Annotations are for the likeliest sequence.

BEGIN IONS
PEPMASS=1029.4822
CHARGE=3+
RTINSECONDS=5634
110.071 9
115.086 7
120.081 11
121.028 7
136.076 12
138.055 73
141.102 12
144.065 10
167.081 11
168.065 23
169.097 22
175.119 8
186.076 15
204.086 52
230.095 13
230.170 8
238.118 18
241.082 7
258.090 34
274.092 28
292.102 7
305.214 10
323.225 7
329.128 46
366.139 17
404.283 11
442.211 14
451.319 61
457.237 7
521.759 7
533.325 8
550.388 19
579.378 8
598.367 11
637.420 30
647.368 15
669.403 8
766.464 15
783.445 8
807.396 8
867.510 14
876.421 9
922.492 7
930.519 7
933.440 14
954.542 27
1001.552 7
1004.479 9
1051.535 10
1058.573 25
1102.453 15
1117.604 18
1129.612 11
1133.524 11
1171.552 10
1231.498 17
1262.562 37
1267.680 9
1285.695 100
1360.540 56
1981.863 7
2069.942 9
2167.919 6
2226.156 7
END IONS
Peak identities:
ion	m/z
imm Y	136.076
internal PA-CO	141.102
internal PA	169.097
internal PC(+57.02)-CO	230.095
internal PC(+57.02)	258.090
tag ion	305.214
internal PC(+57.02)A	329.128
b(1)	404.283
internal PC(+57.02)AL	442.211
y(1)	451.319
b(2)	533.325
y(2)	550.388
y(3)	637.420
b(3)	647.368
y(4)	766.464
b(4)	807.396
y(5)	867.510
b(5)-H3PO4	876.421
b(6)-H3PO4	933.440
y(6)	954.542
b(7)-H3PO4	1004.479
b(7)	1102.453
y(7)	1117.604
b(8)-H3PO4	1133.524
y(19)-H3PO4²⁺	1171.552
b(8)	1231.498
b(9)-H3PO4	1262.562
y(9)-H2O	1267.680
y(9)	1285.695
b(9)	1360.540
Best hit: (+304.21)-VENC(+57.02)S(+79.97)GAEEPC(+57.02)ALPAYSTESVK(+304.21), confident
Mods: a TMTpro tag on the N-terminus, carbamidomethylation on C4, phosphorylation on S5, carbamidomethylation on C11 and a TMTpro tag on K22
Elemental formula: C115[13C]14H207N28[15N]4O48PS2
Monoisotopic mass: 3085.4271 Da
Precursor mass error: -0.7 ppm
Bonds covered: 15 of 21
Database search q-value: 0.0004
Protein: Monocarboxylate transporter 14 (Slc16a14, A6JWD4)
Location: 219-240
Stretches of unproven order: S5-A7, P10-L13, P14-A15

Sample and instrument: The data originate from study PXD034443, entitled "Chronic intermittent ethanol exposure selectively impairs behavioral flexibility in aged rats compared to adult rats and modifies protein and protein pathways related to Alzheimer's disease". This one is from Rattus norvegicus. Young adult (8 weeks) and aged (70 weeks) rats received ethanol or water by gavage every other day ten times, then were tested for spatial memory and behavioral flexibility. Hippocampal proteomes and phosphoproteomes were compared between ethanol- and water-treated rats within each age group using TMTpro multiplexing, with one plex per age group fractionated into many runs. The sample: material: hippocampus; time: aged (70 weeks old at start); extract: phosphopeptide enrichment; tmt mix: ethanol gavage and water gavage rats; fraction: 4. Peptides were produced with trypsin as the protease. Measurements were performed with Q Exactive HF as the instrument.